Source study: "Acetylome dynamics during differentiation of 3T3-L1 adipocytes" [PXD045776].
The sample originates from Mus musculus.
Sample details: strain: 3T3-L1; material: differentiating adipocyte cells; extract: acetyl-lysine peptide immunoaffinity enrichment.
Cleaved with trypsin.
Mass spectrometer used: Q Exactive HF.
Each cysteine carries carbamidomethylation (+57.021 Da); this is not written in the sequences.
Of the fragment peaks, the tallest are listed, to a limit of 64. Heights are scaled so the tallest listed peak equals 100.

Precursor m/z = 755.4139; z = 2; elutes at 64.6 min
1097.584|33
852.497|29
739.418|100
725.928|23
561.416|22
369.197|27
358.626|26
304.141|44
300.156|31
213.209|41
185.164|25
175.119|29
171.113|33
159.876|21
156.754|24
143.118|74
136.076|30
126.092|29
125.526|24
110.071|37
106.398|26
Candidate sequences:
* AVELNMISLK[+42.0106]GHR (prob. 0.99)
Mods: acetylation on K10 | Chemical formula: C65H112N20O19S | Calculated monoisotopic mass: 1508.8133 Da | Intensity explained: 58% | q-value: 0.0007 | Protein: Phosphoserine aminotransferase (Psat1, Q99K85) | Residues: 324-336 | Species: Mus musculus
Identified fragments: [(739.418, "y6"), (143.118, "a2"), (110.071, "imm(H)"), (1097.584, "y9"), (171.113, "b2"), (300.156, "b3"), (852.497, "y7"), (175.119, "y1"), (126.092, "imm(K(ac)-NH3)"), (369.197, "y3")]